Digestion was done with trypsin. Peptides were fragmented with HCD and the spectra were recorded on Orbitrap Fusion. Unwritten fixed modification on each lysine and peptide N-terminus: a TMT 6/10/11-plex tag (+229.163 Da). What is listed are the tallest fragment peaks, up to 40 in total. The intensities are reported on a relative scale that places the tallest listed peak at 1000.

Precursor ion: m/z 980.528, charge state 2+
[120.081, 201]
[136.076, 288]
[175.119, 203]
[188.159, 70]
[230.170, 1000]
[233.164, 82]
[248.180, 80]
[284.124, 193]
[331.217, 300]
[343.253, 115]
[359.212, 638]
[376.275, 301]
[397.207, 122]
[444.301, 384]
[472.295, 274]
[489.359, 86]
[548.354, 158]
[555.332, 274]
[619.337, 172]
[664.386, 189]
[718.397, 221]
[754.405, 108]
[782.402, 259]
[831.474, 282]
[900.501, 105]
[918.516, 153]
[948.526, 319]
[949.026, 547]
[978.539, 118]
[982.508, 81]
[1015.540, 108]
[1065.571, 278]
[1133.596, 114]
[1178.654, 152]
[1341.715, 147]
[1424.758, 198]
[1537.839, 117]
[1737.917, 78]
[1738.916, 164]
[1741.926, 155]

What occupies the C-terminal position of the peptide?
Arginine [R].

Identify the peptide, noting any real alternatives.
EIM[Oxidation]YISFPGEIFLR, probability 99%

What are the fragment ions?
y1 (175.119), y4 (548.354), y7 (831.474), y8 (978.539), y9 (1065.571), y10 (1178.654), y11 (1341.715), b1 (359.212), b2 (472.295), b6 (982.508), y12-CH4SO (1424.758), y13-CH4SO (1537.839), b3-CH4SO (555.332), b4-CH4SO (718.397), b6-CH4SO (918.516), a1 (331.217), a2 (444.301), precursor-CH4SO²⁺ (948.526), internal PGE (284.124), internal PGEI (397.207), imm F (120.081), imm Y (136.076), cleaved tag (230.170), precursor-CH4SO²⁺ M+1 (949.026)